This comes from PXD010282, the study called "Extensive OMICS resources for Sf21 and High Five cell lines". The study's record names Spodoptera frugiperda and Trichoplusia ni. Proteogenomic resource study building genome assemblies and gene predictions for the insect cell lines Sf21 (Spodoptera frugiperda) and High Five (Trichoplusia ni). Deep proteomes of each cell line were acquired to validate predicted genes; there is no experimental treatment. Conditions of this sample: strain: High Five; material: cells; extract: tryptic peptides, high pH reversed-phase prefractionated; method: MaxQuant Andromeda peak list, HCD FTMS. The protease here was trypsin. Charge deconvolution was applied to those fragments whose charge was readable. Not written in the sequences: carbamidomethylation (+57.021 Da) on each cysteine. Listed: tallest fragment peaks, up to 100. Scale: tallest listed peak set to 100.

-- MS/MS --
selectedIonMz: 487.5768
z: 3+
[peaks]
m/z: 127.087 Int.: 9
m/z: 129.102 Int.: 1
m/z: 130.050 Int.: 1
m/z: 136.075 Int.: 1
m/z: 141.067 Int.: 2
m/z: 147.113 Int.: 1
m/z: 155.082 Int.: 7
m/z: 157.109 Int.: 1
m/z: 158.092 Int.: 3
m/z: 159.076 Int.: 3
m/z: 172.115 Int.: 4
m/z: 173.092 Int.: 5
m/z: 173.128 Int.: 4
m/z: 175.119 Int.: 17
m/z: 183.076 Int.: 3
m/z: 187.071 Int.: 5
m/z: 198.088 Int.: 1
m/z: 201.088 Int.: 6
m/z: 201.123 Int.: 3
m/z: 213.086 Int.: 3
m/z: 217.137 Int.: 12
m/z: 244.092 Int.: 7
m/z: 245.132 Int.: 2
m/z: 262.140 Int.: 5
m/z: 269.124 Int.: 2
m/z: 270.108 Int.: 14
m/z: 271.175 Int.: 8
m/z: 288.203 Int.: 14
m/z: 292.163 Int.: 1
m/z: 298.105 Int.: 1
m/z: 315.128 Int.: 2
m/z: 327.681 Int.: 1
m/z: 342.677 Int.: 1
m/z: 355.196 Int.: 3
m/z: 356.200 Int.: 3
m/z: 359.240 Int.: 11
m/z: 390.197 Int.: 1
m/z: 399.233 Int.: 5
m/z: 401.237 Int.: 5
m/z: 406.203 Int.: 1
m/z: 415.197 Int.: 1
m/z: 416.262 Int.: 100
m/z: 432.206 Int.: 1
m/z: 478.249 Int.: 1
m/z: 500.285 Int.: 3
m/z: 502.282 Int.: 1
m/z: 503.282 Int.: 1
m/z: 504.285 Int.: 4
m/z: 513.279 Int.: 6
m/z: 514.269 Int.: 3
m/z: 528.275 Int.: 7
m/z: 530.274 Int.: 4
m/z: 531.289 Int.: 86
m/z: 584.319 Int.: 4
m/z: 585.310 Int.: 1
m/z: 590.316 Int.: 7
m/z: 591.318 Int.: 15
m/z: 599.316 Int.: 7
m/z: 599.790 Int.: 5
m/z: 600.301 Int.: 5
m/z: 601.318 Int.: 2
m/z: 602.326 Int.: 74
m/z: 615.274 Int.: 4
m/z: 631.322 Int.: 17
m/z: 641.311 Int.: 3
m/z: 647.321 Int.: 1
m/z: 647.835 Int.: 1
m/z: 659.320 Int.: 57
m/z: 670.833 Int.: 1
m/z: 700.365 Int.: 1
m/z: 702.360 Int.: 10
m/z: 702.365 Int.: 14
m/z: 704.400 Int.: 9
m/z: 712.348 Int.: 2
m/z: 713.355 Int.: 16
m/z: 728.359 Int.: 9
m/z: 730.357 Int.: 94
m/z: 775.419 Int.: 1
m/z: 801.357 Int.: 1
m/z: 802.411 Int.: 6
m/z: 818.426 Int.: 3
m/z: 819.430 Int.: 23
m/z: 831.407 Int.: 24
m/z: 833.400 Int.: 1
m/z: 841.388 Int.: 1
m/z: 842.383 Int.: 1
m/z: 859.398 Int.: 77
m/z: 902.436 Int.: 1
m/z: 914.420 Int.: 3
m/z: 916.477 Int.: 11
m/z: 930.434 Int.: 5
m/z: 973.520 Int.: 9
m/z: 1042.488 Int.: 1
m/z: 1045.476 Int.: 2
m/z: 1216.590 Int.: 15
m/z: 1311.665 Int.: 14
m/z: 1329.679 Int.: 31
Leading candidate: MLREEAEADGALR
Confidence in the match: confident
Competing matches: none in contention
Bond coverage: 12 of 12; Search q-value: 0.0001
Fragment annotation: y(1)-H2O+ (157.109); y(1)-NH3+ (158.092); internal AD-CO (159.076); internal EA-CO (173.092); y(1)+ (175.119); internal EA-H2O (183.076); internal AD (187.071); internal EA (201.088); b(3)++ (201.123); a(2)+ (217.137); internal ADG (244.092); b(2)+ (245.132); y(2)-NH3+ (271.175); y(2)+ (288.203); internal ADGA (315.128); y(3)+ (359.240); y(4)-NH3+ (399.233); b(3)+ (401.237); y(11)+++ (406.203); internal REE (415.197); y(4)+ (416.262); a(4)+ (502.282); y(5)-H2O+ (513.279); internal LREE (528.275); b(4)+ (530.274); y(5)+ (531.289); y(6)-H2O+ (584.319); y(11)-H2O++ (599.790); y(6)+ (602.326); a(5)+ (631.322); b(5)-H2O+ (641.311); b(5)+ (659.320); a(6)+ (702.360); b(6)-H2O+ (712.348); y(7)-H2O+ (713.355); b(6)+ (730.357); y(8)+ (802.411); a(7)+ (831.407); b(7)-H2O+ (841.388); b(7)+ (859.398); a(8)+ (902.436); y(9)-NH3+ (914.420); b(8)+ (930.434); y(10)-H2O+ (1042.488); y(11)+ (1216.590); y(12)-H2O+ (1311.665); y(12)+ (1329.679)